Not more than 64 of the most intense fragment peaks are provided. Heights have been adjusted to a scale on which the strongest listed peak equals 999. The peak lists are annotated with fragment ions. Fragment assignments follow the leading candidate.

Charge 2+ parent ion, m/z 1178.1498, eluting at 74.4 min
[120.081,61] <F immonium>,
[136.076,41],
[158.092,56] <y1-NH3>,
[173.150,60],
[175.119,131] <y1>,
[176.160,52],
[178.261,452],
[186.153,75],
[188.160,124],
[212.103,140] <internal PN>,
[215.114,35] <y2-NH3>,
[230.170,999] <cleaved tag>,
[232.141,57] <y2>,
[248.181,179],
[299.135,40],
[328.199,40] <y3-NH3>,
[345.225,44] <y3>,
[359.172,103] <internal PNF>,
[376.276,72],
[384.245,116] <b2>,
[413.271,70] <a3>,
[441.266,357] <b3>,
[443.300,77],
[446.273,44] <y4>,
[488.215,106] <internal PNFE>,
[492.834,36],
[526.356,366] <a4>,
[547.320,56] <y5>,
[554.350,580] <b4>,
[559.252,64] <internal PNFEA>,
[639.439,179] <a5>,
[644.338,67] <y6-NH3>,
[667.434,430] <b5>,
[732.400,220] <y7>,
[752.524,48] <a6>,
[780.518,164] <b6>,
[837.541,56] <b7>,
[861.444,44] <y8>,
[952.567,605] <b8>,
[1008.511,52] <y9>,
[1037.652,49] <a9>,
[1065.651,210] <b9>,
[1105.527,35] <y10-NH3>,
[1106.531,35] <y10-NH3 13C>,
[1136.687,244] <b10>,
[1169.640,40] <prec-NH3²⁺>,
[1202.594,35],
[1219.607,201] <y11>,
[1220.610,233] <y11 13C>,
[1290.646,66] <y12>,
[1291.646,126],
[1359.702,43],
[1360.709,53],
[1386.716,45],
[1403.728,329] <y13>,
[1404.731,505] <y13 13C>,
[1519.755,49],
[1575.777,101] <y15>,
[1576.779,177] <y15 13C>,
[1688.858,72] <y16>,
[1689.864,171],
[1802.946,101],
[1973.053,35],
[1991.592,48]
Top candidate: (tmt)-PGGLLLGDLAPNFEANTTIGR
Conf.: 0.99
Mods: a TMT 6/10/11-plex tag on the N-terminus
Formula: C102[13C]4H172N27[15N]O32
Error: +2.3 ppm
Explained intensity: 80%
Cleavages seen: 17 of 20
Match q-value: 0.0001
Protein match: Peroxiredoxin-6 (Prdx6, A0A8C2LBB3)
Residues: 2-22
Neutral mass: 2354.285 Da
Residues the ladder does not order: P1-G2, P11-N12, A15-N16

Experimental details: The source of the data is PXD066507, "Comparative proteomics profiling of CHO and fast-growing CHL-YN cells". The sample under study is from Cricetulus griseus. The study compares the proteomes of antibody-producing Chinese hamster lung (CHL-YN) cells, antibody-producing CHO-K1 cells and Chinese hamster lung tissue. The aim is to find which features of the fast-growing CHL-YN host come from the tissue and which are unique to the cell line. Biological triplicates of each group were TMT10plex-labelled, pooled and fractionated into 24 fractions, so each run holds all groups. Recorded for this sample: tmt channels: CHO-K1-IgG cells, CHL-YN-IgG cells, lung tissue (triplicates); fraction: 24. Cleavage enzyme: trypsin. Tandem mass spectra were obtained on Orbitrap Fusion Lumos by means of HCD fragmentation.